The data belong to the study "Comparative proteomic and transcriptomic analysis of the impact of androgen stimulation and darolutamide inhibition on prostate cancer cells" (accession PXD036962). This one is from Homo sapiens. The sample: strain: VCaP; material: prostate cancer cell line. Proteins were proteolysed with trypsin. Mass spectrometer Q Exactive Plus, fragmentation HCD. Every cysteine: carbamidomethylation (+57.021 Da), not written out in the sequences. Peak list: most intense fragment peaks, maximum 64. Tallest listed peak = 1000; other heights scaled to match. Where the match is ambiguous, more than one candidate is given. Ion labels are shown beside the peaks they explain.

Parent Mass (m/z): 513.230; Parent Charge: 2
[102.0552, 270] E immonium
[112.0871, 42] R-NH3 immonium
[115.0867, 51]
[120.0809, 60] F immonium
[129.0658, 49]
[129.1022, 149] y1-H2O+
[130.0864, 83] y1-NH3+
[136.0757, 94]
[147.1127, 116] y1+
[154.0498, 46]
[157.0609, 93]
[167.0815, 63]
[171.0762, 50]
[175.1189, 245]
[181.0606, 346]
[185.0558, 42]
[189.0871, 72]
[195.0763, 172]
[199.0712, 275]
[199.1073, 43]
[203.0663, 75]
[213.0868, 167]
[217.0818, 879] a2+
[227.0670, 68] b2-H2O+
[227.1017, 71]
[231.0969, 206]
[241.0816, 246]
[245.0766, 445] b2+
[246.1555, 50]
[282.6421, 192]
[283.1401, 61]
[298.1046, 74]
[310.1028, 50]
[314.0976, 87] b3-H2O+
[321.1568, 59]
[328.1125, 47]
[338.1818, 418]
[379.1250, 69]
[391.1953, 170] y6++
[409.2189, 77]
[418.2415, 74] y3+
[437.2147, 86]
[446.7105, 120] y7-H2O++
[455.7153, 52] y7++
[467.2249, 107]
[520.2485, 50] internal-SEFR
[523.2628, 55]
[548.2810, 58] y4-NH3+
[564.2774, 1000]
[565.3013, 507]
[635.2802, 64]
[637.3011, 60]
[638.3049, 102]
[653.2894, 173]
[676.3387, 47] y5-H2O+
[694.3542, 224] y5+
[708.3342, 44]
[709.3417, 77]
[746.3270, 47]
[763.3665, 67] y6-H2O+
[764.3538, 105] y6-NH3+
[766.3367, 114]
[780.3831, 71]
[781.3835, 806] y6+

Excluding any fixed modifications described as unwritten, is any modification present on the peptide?
No modification to report.

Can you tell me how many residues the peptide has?
8 residues long.

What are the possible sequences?
DESEFRDK - 99%